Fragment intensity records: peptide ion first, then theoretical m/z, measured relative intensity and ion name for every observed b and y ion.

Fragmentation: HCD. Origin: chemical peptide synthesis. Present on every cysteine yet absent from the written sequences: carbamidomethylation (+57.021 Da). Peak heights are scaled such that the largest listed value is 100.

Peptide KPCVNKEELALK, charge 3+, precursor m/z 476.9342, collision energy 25
picco 147.113: 21 "y1"
picco 226.155: 4 "b2"
picco 260.197: 8 "y2"
picco 331.234: 6 "y3"
picco 415.753: 4 "y7++"
picco 428.721: 10 "b7++"
picco 444.318: 8 "y4"
picco 485.254: 6 "b4"
picco 493.242: 6 "b8++"
picco 549.784: 6 "b9++"
picco 573.361: 17 "y5"
picco 585.303: 17 "b10++"
picco 599.297: 10 "b5"
picco 602.324: 15 "y10++"
picco 641.845: 21 "b11++"
picco 650.850: 100 "y11++"
picco 702.403: 19 "y6"
picco 727.392: 8 "b6"

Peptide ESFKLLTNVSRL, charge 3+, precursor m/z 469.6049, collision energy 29
picco 132.102: 3 "y1"
picco 217.082: 3 "b2"
picco 237.655: 4 "y4++"
picco 288.203: 6 "y2"
picco 294.677: 2 "y5++"
picco 345.201: 3 "y6++"
picco 375.235: 100 "y3"
picco 474.303: 54 "y4"
picco 492.245: 1 "b4"
picco 522.332: 8 "y9++"
picco 588.346: 70 "y5"
picco 595.866: 7 "y10++"
picco 605.329: 4 "b5"
picco 639.382: 5 "y11++"
picco 689.394: 25 "y6"
picco 718.413: 3 "b6"
picco 802.478: 7 "y7"
picco 915.562: 8 "y8"

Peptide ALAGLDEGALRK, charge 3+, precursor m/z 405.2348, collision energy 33
picco 147.113: 5 "y1"
picco 185.128: 48 "b2"
picco 244.171: 1 "y4++"
picco 256.166: 2 "b3"
picco 272.682: 5 "y5++"
picco 303.214: 10 "y2"
picco 313.187: 1 "b4"
picco 337.203: 9 "y6++"
picco 394.717: 24 "y7++"
picco 451.259: 17 "y8++"
picco 479.769: 33 "y9++"
picco 487.335: 15 "y4"
picco 515.288: 25 "y10++"
picco 544.357: 100 "y5"
picco 673.399: 69 "y6"
picco 788.426: 100 "y7"
picco 798.399: 2 "b9"
picco 901.510: 8 "y8"
picco 958.532: 11 "y9"
picco 1029.569: 2 "y10"

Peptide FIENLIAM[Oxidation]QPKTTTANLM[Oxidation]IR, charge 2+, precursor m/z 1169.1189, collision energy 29
picco 175.119: 25 "y1"
picco 504.245: 38 "b4"
picco 617.329: 62 "b5"
picco 730.413: 25 "b6"
picco 804.416: 25 "y14++"
picco 860.958: 25 "y15++"
picco 935.498: 25 "y8"
picco 974.521: 12 "y17++"
picco 1036.546: 25 "y9"
picco 1076.544: 12 "b9"
picco 1261.693: 100 "y11"
picco 1389.752: 25 "y12"
picco 1536.787: 12 "y13"
picco 1607.824: 38 "y14"

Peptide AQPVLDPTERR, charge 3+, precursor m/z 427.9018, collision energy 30
picco 166.114: 1 "y2++"
picco 175.119: 11 "y1"
picco 200.103: 21 "b2"
picco 329.685: 87 "y5++"
picco 331.220: 5 "y2"
picco 387.199: 4 "y6++"
picco 443.741: 19 "y7++"
picco 493.275: 15 "y8++"
picco 541.801: 100 "y9++"
picco 658.363: 20 "y5"
picco 773.390: 2 "y6"
picco 886.474: 3 "y7"